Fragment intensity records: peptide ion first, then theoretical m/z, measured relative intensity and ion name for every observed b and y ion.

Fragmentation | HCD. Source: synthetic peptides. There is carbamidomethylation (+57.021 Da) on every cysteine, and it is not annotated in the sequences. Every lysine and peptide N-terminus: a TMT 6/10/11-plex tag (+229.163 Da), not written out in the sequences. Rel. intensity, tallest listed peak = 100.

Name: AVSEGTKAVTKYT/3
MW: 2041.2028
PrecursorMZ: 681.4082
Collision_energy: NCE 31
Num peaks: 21
120.066 8 y1
301.207 100 b1
400.276 70 b2
487.308 23 b3
566.342 56 b7^2
601.861 79 b8^2
616.350 56 b4
634.903 27 y7^2
640.387 39 y3
651.395 98 b9^2
673.372 21 b5
685.426 17 y8^2
701.919 29 b10^2
713.937 73 y9^2
741.434 67 y4
774.419 12 b6
778.458 15 y10^2
821.974 67 y11^2
840.503 33 y5
871.509 55 y12^2
911.540 26 y6

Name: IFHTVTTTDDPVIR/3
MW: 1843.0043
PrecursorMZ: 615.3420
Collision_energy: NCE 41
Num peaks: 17
175.119 18 y1
288.203 3 y2
314.194 31 b3^2
343.254 27 b1
364.718 23 b4^2
387.271 2 y3
414.252 1 b5^2
484.324 100 y4
490.323 69 b2
599.351 10 y5
627.382 14 b3
714.378 3 y6
728.429 3 b4
815.426 4 y7
916.473 4 y8
1017.521 8 y9
1116.589 2 y10

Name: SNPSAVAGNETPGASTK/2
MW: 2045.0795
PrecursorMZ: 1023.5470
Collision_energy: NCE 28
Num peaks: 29
317.202 15 b1
376.276 22 y1
431.245 58 b2
477.323 16 y2
528.298 5 b3
564.355 26 y3
615.330 15 b4
635.393 5 y4
686.367 37 b5
692.414 4 y5
785.435 60 b6
789.467 100 y6
808.428 12 y15^2
856.473 35 b7
865.450 2 y16^2
890.514 33 y7
913.494 7 b8
1019.557 10 y8
1027.537 11 b9
1133.600 7 y9
1156.580 20 b10
1190.621 31 y10
1257.627 38 b11
1261.659 40 y11
1360.727 13 y12
1431.764 5 y13
1482.739 5 b14
1615.849 10 y15
1670.818 3 b16

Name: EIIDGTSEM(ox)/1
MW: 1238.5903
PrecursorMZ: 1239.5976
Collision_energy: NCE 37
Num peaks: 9
166.053 2 y1
359.213 100 b1
472.297 76 b2
585.381 29 b3
700.408 80 b4
757.429 19 b5
858.477 14 b6
945.509 11 b7
1074.552 5 b8